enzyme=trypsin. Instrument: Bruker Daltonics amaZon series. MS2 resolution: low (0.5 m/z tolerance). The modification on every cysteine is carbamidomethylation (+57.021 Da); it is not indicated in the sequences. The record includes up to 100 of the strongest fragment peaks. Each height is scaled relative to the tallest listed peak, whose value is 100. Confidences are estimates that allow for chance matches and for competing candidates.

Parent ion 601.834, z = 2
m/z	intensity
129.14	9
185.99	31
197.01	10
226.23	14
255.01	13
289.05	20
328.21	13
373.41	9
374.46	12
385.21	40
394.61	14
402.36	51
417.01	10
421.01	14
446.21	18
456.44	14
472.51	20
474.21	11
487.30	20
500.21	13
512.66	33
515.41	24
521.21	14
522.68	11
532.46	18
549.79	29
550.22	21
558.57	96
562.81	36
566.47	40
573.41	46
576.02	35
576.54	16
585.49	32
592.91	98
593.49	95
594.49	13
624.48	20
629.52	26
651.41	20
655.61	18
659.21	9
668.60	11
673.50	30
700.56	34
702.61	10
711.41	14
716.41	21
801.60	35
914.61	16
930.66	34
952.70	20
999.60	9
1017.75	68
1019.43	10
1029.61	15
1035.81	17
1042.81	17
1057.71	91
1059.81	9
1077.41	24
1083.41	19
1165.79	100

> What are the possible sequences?
GKSETAVQINR
ID confidence: confident, 99%

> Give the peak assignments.
385.21 b4-NH3
402.36 y3 or b4
573.41 y10++
592.91 precursor-H2O++
629.52 y5
673.50 b7
700.56 y6
801.60 y7
914.61 b9
930.66 y8
1017.75 y9

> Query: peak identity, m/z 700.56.
You are looking at y6 at m/z 700.56, which corresponds to the last 6 residues (AVQINR), charge 1+.

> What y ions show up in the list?
y5, y6, y7, y8, y9 and y10.